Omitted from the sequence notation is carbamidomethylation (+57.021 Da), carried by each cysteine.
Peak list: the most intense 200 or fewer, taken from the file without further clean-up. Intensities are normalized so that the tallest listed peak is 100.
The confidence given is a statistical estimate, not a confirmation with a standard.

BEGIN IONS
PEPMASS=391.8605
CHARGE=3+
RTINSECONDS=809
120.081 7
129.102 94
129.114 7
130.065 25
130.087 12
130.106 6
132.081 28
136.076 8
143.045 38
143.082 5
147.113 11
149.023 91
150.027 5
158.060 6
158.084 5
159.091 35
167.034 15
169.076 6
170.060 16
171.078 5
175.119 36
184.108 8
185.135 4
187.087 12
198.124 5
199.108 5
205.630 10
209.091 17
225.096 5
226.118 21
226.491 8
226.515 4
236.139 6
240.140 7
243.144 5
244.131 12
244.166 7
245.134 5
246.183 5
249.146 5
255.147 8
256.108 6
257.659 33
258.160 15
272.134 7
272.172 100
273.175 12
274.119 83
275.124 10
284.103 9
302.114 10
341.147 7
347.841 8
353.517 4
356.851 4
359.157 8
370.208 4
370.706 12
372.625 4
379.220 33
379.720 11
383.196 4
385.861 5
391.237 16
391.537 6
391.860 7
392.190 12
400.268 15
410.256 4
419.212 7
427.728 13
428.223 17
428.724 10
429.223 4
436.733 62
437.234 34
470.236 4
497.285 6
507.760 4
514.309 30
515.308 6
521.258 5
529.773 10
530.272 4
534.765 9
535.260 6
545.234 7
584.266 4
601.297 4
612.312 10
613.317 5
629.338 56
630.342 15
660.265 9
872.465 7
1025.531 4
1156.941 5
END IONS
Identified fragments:
y1 +R	175.119
y2 +P	272.172
y3 +K	400.268
y4 +N	514.309
y4²⁺	257.659
y5 +D	629.338
y6²⁺ +K	379.220
y7 +D	872.465
y7²⁺	436.733
y8²⁺ +W	529.773
y8³⁺	353.517
b2 +DW	302.114
b4 +DK	545.234
b5 +D	660.265
y2-NH3	255.147
y4-NH3	497.285
y4-NH3²⁺	249.146
y5-NH3	612.312
y6-NH3²⁺	370.706
y7-H2O²⁺	427.728
y7-NH3²⁺	428.223
y8-NH3²⁺	521.258
b2-H2O	284.103
a2	274.119
precursor³⁺	391.860
internal-NK	243.144
internal-DK	244.131
internal-DKD	359.157
immonium R	129.114
immonium W	159.091
y4²⁺ M+1	258.160
y2 M+1	273.175
a2 M+1	275.124
y6²⁺ M+1	379.720
y7-NH3²⁺ M+1	428.724
y7-NH3²⁺ M+2	429.223
y7²⁺ M+1	437.234
y4 M+1	515.308
y8²⁺ M+1	530.272
y5-NH3 M+1	613.317
y5 M+1	630.342
Possible identities:
* DWDKDNKPR (prob. 99%)
Mods: none; Calculated mass: 1172.5574 Da; Mass error: +1.9 ppm; Share of listed intensity explained: 55%; Neutral mass: 1172.560 Da; Stretches of unproven order: none

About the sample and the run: The origin of the sample is Sporothrix sp. The protease here was trypsin. The measurements used Orbitrap Exploris 480 as the mass spectrometer and HCD for fragmentation.